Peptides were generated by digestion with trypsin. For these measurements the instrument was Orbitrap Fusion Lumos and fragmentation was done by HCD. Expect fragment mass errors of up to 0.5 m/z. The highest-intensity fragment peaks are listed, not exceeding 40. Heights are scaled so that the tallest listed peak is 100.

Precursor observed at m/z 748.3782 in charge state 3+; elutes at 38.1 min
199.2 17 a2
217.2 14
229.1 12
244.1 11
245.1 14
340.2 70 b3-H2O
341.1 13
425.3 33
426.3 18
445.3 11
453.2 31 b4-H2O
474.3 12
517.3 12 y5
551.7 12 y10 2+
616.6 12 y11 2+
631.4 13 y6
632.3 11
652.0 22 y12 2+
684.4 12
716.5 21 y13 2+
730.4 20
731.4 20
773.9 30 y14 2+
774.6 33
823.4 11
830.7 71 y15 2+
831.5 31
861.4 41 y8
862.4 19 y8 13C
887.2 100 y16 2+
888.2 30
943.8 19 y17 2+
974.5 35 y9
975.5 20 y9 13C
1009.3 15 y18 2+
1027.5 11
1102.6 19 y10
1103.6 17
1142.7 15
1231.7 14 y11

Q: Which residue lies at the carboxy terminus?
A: R (arginine).

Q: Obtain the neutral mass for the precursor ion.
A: Taking the proton mass 1.00728 off the m/z and then multiplying by 3 gives 2242.113 Da.

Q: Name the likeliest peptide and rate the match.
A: EPMLLIDEAEKIDDNTAIGR, 99%

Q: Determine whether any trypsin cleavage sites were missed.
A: Uncut after K11; total 1.

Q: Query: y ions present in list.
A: y5, y6, y8, y9, y10, y11, y12, y13, y14, y15, y16, y17 and y18.